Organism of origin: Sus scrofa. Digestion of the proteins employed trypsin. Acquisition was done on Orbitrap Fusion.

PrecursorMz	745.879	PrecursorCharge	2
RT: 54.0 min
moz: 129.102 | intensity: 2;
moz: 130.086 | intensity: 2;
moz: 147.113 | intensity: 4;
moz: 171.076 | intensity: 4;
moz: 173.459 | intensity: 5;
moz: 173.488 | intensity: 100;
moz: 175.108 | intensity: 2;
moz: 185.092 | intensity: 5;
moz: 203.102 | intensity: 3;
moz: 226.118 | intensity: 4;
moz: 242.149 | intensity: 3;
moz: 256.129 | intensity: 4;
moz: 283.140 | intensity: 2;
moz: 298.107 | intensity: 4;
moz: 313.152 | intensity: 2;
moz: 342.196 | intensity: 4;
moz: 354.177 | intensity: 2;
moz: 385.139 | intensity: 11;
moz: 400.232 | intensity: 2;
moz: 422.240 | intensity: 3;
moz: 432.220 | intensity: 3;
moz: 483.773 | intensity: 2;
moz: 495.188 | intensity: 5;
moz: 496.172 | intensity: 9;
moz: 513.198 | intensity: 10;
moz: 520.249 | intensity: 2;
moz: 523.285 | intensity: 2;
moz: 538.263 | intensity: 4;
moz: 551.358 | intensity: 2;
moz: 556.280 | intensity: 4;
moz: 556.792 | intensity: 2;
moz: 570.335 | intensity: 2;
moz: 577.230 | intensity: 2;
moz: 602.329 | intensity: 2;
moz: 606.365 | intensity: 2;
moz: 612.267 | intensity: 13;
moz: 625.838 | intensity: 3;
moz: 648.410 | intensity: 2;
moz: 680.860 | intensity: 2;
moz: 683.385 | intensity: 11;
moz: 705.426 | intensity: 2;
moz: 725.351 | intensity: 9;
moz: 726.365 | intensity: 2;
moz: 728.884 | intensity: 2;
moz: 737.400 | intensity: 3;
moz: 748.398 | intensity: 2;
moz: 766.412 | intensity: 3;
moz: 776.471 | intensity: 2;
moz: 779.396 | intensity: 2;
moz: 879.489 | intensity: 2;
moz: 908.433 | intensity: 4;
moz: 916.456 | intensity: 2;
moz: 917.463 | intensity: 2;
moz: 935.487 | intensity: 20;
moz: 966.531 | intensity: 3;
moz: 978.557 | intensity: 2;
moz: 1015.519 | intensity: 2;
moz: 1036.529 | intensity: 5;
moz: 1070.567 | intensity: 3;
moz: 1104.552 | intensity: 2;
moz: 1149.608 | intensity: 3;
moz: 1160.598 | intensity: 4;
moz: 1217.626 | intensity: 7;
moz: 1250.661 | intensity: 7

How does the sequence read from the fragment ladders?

Precursor at m/z 745.879 and 2+, hence neutral mass 1489.743 Da.

The y series goes from the C-terminus, and its starting value is water plus a proton (19.018):
y1 147.113: +128.095 = K
y2 298.107: +150.994 = C(+47.98)
y3 385.139: +87.032 = S
y4 513.198: +128.059 = Q
y5 612.267: +99.069 = V
y6 725.351: +113.084 = L/I
y8 935.487: +210.136 = a gap consistent with L/I + P
y10 1160.598: +225.111 = a gap consistent with P + Q
y11 1217.626: +57.028 = G
What is left from the last y ion to MH+: 273.12 = a gap consistent with S + W

b series, read from the N-terminus, starting from a proton (1.007):
b2 203.102: +202.095 = a gap consistent with A + M, or T + T
b(n) 556.280: +353.178 = residues left unassigned
b(n) 766.412: +210.132 = a gap consistent with L/I + P
b(n) 879.489: +113.077 = L/I
b(n) 978.557: +99.068 = V

From b 203.102, y 1217.626 and the neutral mass: 71.03 = A

Sequence with mass gaps: [gap 202.095]AG[gap 225.111][gap 210.132]LVQSC[Trioxidation]K. Any L could be I.

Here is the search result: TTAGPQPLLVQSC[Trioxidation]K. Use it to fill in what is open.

TT accounts for the 202.095 gap (calc. 202.095).
PQ accounts for the 225.111 gap (calc. 225.111).
PL accounts for the 210.132 gap (calc. 210.137).
Peptide mass: 1489.745 Da (calculated).

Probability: 0.90
Peak labels: y8 = 935.49, y5 = 612.27, y3 = 385.14, y4 = 513.20, y4-NH3 = 496.17, y6 = 725.35, y11 = 1217.63, y4-H2O = 495.19, b2-H2O = 185.09, int AGP = 226.12, y2 = 298.11, y10 = 1160.60, b6 = 556.28, b3-H2O = 256.13, y1 = 147.11, b6-H2O = 538.26, b2 = 203.10, b8 = 766.41, y1-NH3 = 130.09, y1-H2O = 129.10, int AGPQ = 354.18, int GPQ = 283.14, a2 = 175.11, int PQPLLV = 648.41, b9 = 879.49, b8-H2O = 748.40, b10 = 978.56, b4-H2O = 313.15, int PLLVQ = 551.36